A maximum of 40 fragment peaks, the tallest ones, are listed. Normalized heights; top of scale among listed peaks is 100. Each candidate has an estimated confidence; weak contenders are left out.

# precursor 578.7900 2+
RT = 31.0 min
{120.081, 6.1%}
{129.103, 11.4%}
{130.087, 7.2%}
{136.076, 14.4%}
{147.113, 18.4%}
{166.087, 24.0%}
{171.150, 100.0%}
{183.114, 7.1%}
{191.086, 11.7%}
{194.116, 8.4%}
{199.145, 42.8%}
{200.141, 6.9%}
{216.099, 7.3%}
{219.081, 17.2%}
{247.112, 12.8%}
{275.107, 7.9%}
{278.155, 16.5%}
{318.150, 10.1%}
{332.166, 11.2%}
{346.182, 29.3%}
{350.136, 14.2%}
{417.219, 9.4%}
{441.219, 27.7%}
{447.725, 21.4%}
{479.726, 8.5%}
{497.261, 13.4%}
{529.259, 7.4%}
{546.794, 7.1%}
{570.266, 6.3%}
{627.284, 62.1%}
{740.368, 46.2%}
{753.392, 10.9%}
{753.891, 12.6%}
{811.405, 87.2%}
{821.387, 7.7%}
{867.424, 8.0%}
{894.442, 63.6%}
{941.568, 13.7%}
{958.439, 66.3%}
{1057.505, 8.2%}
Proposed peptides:
1) VVM(+15.99)ALGEYMK 0.99
Chemical formula: C51H85N11O15S2
Explained intensity: 86%
Bonds covered: 9 of 9
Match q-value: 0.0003
Observed mass: 1155.565 Da
Interpreted peaks: {"y1+": 147.11, "y2+": 278.16, "y3+": 441.22, "y4+": 570.27, "y5+": 627.28, "y6+": 740.37, "y7+": 811.41, "y8+": 958.44, "y8++": 479.73, "y9+": 1057.51, "y9++": 529.26, "b2+": 199.15, "b3+": 346.18, "b4+": 417.22, "y1-H2O+": 129.10, "y1-NH3+": 130.09, "y8-CH4SO+": 894.44, "y8-CH4SO++": 447.73, "y9-CH4SO++": 497.26, "a2+": 171.15, "parent-CH4SO++": 546.79, "int(M(+15.99)A-CO)": 191.09, "int(M(+15.99)A)": 219.08, "int(VM(+15.99))": 247.11, "int(VM(+15.99)A)": 318.15, "int(M(+15.99)AL)": 332.17, "int(GEY)": 350.14, "immonium Y": 136.08}

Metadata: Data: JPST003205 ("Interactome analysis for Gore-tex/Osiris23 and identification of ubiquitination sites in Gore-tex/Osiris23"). The sample was obtained from Drosophila melanogaster. Digestion was done with trypsin.